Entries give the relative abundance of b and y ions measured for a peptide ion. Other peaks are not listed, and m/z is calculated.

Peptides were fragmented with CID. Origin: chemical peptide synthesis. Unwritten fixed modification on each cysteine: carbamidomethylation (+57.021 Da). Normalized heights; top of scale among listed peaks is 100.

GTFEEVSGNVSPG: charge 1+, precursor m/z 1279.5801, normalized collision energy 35
617.2889	5	y7
663.2985	5	b6
716.3574	2	y8
750.3304	4	b7
807.3519	3	b8
845.4000	2	y9
921.3948	9	b9
974.4425	2	y10
1020.4633	86	b10
1107.4952	100	b11
1204.5481	6	b12

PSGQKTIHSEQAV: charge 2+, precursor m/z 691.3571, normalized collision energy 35
300.1610	1	b6²⁺
317.1819	5	y3
370.1721	2	b4
446.2245	1	y4
468.7485	1	b9²⁺
498.2671	9	b5
506.7747	2	y9²⁺
533.2566	10	y5
597.2991	47	b11²⁺
599.3148	7	b6
632.8177	100	b12²⁺
642.8307	20	y12²⁺
670.3155	24	y6
712.3988	10	b7
783.3995	5	y7
849.4577	21	b8
884.4472	7	y8
936.4897	6	b9
1012.5422	4	y9
1065.5323	9	b10
1140.6007	1	y10

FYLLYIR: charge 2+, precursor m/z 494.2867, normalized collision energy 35
175.1190	5	y1
288.2030	8	y2
311.1390	47	b2
339.2209	3	y5²⁺
420.7525	2	y6²⁺
424.2231	43	b3
451.2664	100	y3
537.3071	44	b4
564.3504	43	y4
677.4344	78	y5
700.3705	7	b5
813.4545	7	b6
840.4978	7	y6

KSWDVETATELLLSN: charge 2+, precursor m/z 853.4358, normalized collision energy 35
333.1768	12	y3
402.2136	2	b3
446.2609	10	y4
509.7456	3	b9²⁺
517.2405	5	b4
559.3450	9	y5
574.2669	4	b10²⁺
616.3090	24	b5
630.8090	21	b11²⁺
687.3510	52	b12²⁺
688.3876	20	y6
743.8930	60	b13²⁺
745.3515	36	b6
787.4091	100	b14²⁺
789.4352	35	y7
846.3992	2	b7
860.4724	1	y8
917.4363	34	b8
961.5201	18	y9
1018.4840	17	b9
1090.5626	14	y10
1147.5266	23	b10
1189.6311	4	y11
1260.6107	29	b11
1304.6580	1	y12
1373.6947	45	b12
1486.7788	27	b13
1573.8108	2	b14
1577.7693	1	y14

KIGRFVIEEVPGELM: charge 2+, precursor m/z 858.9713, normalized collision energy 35
263.1424	10	y2
392.1850	55	y3
546.2592	48	y5
645.3276	10	y6
663.3824	7	b12²⁺
701.4457	7	b6
709.8710	31	y12²⁺
727.9037	100	b13²⁺
784.4457	24	b14²⁺
794.9238	31	y14²⁺
814.5298	10	b7
943.5724	3	b8
1072.6150	10	b9
1171.6833	55	b10
1325.7576	3	b12

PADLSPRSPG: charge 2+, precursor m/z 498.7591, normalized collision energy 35
169.0972	13	b2
173.0921	3	y2
260.1241	2	y3
284.1241	58	b3
369.2007	30	b7²⁺
397.2082	31	b4
412.7167	4	b8²⁺
416.2252	4	y4
461.2431	4	b9²⁺
484.2402	30	b5
513.2780	98	y5
581.2930	1	b6
600.3100	100	y6
713.3940	29	y7
737.3940	3	b7
824.4261	6	b8
828.4210	62	y8
899.4581	16	y9

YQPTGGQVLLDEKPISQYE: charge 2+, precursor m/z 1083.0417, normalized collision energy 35
526.2144	2	y4
717.3798	1	y12²⁺
736.3512	9	y6
831.3995	4	b8
864.4462	7	y7
927.9835	3	b17²⁺
937.4807	100	y17²⁺
944.4836	4	b9
993.4888	10	y8
1001.5100	2	y18²⁺
1009.5151	6	b18²⁺
1057.5676	7	b10
1108.5157	9	y9
1172.5946	7	b11
1221.5997	7	y10
1301.6372	3	b12
1334.6838	7	y11
1429.7322	5	b13
1433.7522	2	y12
1618.8323	1	y14
1639.8690	4	b15
1675.8538	1	y15
1873.9542	3	y17

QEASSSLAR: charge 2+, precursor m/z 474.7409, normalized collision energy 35
175.1190	39	y1
223.6397	3	y4²⁺
246.1561	21	y2
258.1085	27	b2
267.1557	3	y5²⁺
310.6718	7	y6²⁺
329.1456	21	b3
346.1903	14	y7²⁺
359.2401	27	y3
410.7116	30	y8²⁺
416.1776	17	b4
446.2722	100	y4
503.2096	7	b5
533.3042	26	y5
590.2416	20	b6
620.3362	46	y6
691.3734	59	y7
703.3257	11	b7
774.3629	14	b8
820.4159	16	y8

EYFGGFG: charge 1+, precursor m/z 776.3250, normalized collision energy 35
223.1077	2	y2
280.1292	2	y3
293.1132	4	b2
337.1506	4	y4
440.1816	5	b3
484.2191	37	y5
497.2031	5	b4
554.2245	17	b5
647.2824	1	y6
701.2930	100	b6

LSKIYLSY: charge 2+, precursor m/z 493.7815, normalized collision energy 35
182.0812	61	y1
201.1234	24	b2
269.1132	79	y2
329.2183	10	b3
382.1973	24	y3
403.2445	8	b7²⁺
442.3024	24	b4
545.2606	18	y4
605.3657	44	b5
658.3447	13	y5
718.4498	97	b6
786.4396	50	y6
805.4818	100	b7
873.4716	27	y7

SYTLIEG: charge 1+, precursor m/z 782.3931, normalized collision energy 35
318.1660	2	y3
352.1503	6	b3
431.2500	2	y4
465.2344	30	b4
532.2977	11	y5
578.3184	94	b5
707.3610	100	b6

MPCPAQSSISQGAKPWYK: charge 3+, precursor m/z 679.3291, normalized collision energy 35
297.1577	1	y4²⁺
310.1761	3	y2
361.2052	2	y5²⁺
389.1312	14	b3
425.2345	3	y7²⁺
486.1839	1	b4
489.2638	3	y8²⁺
496.2554	2	y3
532.7798	8	y9²⁺
557.2211	5	b5
589.3218	5	y10²⁺
593.3082	17	y4
632.8379	7	y11²⁺
685.2796	3	b6
721.4032	4	y5
722.3396	3	b14²⁺
740.3832	6	y13²⁺
770.8660	2	b15²⁺
772.3116	2	b7
775.9017	5	y14²⁺
792.4403	6	y6
824.4281	100	y15²⁺
849.4617	10	y7
859.3437	5	b8
863.9056	4	b16²⁺
904.4434	45	y16²⁺
945.4373	4	b17²⁺
952.9698	43	y17²⁺
972.4277	5	b9
977.5203	2	y8
1059.4598	3	b10
1064.5524	6	y9
1177.6365	1	y10
1315.5769	2	b13

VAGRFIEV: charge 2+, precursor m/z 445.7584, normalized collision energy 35
171.1128	12	b2
247.1288	13	y2
322.6976	4	b6²⁺
360.2129	3	y3
384.2354	3	b4
387.2189	100	b7²⁺
396.2242	20	y7²⁺
507.2813	1	y4
531.3038	4	b5
644.3879	60	b6
720.4039	45	y6
773.4304	53	b7
791.4410	14	y7

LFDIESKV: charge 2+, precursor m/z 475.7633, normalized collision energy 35
246.1812	2	y2
261.1598	28	b2
333.2133	10	y3
345.6871	1	y6²⁺
376.1867	30	b3
417.2238	20	b7²⁺
419.2213	2	y7²⁺
462.2558	18	y4
489.2708	5	b4
575.3399	14	y5
618.3134	8	b5
690.3668	100	y6
705.3454	5	b6
833.4404	18	b7
837.4352	10	y7